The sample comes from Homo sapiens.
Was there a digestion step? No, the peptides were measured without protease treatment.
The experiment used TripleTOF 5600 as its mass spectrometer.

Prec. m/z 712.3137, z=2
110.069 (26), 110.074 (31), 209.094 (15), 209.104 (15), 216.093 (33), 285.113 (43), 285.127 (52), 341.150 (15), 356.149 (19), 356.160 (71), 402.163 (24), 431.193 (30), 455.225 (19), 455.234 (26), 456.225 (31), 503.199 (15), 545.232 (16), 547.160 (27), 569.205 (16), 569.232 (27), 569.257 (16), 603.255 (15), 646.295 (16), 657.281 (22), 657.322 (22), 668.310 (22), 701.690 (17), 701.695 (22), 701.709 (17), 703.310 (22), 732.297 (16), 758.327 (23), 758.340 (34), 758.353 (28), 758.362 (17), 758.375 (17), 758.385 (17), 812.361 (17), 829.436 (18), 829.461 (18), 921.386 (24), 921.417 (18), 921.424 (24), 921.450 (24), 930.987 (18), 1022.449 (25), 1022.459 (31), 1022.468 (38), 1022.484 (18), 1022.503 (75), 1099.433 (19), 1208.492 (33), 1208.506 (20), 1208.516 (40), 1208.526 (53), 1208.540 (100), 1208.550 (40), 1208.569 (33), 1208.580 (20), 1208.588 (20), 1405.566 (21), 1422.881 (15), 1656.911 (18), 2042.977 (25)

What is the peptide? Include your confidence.
NTGETYTCVVAHE
P(correct): 99%

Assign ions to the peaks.
mz,ion
285.113,y2
356.160,y3
455.225,y4
758.353,y7
921.417,y8
1022.459,y9
1208.526,y11
216.093,b2
402.163,b4
503.199,b5
646.295,y12-H2O²⁺
703.310,prec-H2O²⁺
110.069,immonium H

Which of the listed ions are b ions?
b2, b4 and b5.

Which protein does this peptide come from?
Immunoglobulin heavy constant mu (IGHM, P01871), residues 406 to 418.

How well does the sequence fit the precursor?
From the calculated m/z, 712.3115, an error of +3.0 ppm follows.